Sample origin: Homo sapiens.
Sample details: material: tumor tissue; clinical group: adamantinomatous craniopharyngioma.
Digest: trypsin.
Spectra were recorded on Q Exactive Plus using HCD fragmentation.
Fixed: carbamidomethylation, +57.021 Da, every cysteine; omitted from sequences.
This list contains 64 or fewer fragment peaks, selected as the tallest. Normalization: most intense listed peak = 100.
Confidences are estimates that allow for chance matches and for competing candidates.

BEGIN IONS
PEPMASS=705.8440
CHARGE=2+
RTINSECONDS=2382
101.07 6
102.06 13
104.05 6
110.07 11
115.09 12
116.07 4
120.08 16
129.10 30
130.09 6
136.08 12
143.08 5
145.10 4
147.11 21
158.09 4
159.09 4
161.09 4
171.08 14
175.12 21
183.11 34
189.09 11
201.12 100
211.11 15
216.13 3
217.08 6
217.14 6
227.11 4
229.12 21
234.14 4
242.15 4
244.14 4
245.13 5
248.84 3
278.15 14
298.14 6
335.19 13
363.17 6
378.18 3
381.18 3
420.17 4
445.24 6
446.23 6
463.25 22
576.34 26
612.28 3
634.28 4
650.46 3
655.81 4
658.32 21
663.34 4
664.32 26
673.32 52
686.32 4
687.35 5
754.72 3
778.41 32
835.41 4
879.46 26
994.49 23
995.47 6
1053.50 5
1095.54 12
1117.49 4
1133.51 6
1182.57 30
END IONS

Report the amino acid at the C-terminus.
K, lysine.

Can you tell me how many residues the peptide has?
Length: 13 residues.

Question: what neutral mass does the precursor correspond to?
Using (m/z − 1.00728) × 2, the mass is 1409.673 Da.

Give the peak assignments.
147.11 y1; 234.14 y2; 335.19 y3; 463.25 y4; 576.34 y5; 778.41 y7; 879.46 y8; 994.49 y9; 1095.54 y10; 1182.57 y11; 229.12 b2; 129.10 y1-H2O; 130.09 y1-NH3; 216.13 y2-H2O; 445.24 y4-H2O; 446.23 y4-NH3; 211.11 b2-H2O; 298.14 b3-H2O; 102.06 a1; 201.12 a2; 161.09 internal-ST-CO; 171.08 internal-ST-H2O; 189.09 internal-ST; 217.08 internal-TN(deam); 217.14 internal-MI-CO; 242.15 internal-IQ; 245.13 internal-MI; 101.07 Q immonium; 104.05 M immonium

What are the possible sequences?
  EVSTN(deam)TAMIQTSK: 0.99

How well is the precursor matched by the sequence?
Using the theoretical m/z of 705.8427, one obtains an error of +1.9 ppm.

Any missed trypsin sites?
There are none.

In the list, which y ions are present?
y1, y2, y3, y4, y5, y7, y8, y9, y10 and y11.